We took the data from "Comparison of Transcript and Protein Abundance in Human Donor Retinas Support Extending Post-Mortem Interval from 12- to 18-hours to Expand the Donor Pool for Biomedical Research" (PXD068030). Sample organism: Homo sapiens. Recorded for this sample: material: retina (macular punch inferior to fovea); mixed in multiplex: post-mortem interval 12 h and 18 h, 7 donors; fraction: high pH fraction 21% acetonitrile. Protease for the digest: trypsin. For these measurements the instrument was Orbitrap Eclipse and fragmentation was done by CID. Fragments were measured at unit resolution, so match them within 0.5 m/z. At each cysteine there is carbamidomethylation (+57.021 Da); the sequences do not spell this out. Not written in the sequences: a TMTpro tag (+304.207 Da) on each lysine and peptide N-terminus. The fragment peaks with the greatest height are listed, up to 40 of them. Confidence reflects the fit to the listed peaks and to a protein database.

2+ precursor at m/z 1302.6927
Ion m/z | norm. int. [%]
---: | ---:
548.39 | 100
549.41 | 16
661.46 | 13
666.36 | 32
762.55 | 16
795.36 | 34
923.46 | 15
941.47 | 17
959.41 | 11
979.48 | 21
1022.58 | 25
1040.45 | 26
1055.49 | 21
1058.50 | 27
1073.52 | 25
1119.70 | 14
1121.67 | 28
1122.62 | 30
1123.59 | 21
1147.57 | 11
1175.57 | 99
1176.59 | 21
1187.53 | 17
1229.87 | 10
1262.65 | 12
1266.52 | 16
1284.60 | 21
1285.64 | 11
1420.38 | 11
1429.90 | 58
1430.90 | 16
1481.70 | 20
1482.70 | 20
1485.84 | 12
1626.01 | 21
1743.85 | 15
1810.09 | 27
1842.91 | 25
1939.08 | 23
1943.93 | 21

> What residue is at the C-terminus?
K, that is, lysine.

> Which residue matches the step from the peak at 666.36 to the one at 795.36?
The difference is 129.00, which corresponds to glutamate (E), residue mass 129.04.

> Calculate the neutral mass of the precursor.
2603.371 Da, the result of (m/z minus 1.00728) times 2.

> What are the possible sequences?
DMDEPSPVPNVEEVTLPK
Assignment confidence: 99%

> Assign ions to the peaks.
548.39 → y2
549.41 → y2 isotope
661.46 → y3
666.36 → b3
762.55 → y4
795.36 → b4
979.48 → b6
1058.50 → b7-H2O
1119.70 → y7
1147.57 → a8
1175.57 → b8
1176.59 → b8 isotope
1429.90 → y10
1430.90 → y10 isotope
1485.84 → b11
1626.01 → y12
1743.85 → b13
1810.09 → y14
1842.91 → b14
1939.08 → y15
1943.93 → b15

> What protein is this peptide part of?
SWI/SNF complex subunit SMARCC2 (SMARCC2, Q8TAQ2), residues 342 to 359.

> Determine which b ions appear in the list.
b3, b4, b6, b8, b11, b13, b14 and b15.